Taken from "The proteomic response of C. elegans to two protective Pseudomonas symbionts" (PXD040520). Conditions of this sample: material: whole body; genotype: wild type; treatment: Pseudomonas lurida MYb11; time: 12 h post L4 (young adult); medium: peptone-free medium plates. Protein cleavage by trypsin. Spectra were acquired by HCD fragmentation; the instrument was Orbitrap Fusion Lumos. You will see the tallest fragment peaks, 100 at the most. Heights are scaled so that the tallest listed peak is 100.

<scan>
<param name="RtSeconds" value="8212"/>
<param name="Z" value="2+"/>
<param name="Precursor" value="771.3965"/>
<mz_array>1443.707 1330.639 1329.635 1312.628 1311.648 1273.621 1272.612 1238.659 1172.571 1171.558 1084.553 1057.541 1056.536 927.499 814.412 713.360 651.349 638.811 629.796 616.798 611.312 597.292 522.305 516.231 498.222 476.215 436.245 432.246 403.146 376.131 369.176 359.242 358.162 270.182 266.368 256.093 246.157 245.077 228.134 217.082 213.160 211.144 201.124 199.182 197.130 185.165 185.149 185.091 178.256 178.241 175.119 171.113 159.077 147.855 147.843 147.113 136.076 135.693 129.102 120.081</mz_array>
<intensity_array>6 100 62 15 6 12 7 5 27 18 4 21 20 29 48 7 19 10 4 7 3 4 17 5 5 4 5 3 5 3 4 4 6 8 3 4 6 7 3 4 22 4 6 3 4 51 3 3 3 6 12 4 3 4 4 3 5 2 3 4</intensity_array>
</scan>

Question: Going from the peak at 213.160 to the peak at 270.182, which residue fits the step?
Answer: The residue matching the gap of 57.022 is glycine (G), residue mass 57.021.

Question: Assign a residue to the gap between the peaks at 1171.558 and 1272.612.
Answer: The step is 101.054; threonine (T) has residue mass 101.048 and matches it.

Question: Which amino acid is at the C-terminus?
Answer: Arginine, R.

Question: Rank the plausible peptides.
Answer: VLGTDELYEYIAR [0.99]

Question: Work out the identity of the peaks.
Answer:
ion	m/z
imm Y	136.076
internal GT	159.077
internal LG	171.113
y1	175.119
a2	185.165
b2	213.160
internal TD	217.082
internal DE	245.077
y2	246.157
b3	270.182
internal DEL	358.162
y3	359.242
internal GTDE	403.146
y4	522.305
b6-H2O	597.292
y5	651.349
y6	814.412
y7	927.499
y8	1056.536
y8 M+1	1057.541
y9	1171.558
y10	1272.612
y11	1329.635
y11 M+1	1330.639

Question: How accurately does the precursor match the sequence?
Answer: The mass error is +0.7 ppm, as the calculated m/z is 771.3959.

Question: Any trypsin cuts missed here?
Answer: No, none.